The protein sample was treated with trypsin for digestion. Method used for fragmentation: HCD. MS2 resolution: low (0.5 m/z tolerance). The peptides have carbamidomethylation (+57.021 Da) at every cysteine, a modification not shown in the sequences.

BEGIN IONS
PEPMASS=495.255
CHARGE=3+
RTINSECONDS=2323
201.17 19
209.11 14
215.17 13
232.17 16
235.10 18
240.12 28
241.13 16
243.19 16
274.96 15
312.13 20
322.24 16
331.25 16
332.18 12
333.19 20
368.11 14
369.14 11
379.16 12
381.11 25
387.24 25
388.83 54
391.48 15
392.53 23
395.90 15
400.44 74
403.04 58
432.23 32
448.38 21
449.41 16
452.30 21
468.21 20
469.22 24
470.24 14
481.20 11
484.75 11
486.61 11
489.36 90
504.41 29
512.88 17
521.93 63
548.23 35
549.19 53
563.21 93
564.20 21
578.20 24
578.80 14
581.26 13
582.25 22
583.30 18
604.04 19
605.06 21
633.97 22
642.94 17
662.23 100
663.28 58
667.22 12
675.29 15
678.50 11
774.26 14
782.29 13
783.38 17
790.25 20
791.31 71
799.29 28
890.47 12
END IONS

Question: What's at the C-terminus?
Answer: Arginine, written R.

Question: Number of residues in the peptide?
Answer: Residue count: 13.

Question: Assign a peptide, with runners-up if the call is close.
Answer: QAELGWHVMVTGR
Confidence in the match: 99%

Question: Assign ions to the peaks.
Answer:
232.17 → y2
333.19 → y3
432.23 → y4
563.21 → y5
662.23 → y6
799.29 → y7
400.44 → y7 2+
521.93 → y9 2+
578.20 → y10 2+
642.94 → y11 2+
678.50 → y12 2+
481.20 → b5-H2O
489.36 → prec-H2O 3+
564.20 → y5 iso1

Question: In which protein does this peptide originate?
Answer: Probable 2,4-dienoyl-CoA reductase [(2E)-enoyl-CoA-producing] (fadH, O34717), residues 23 to 35.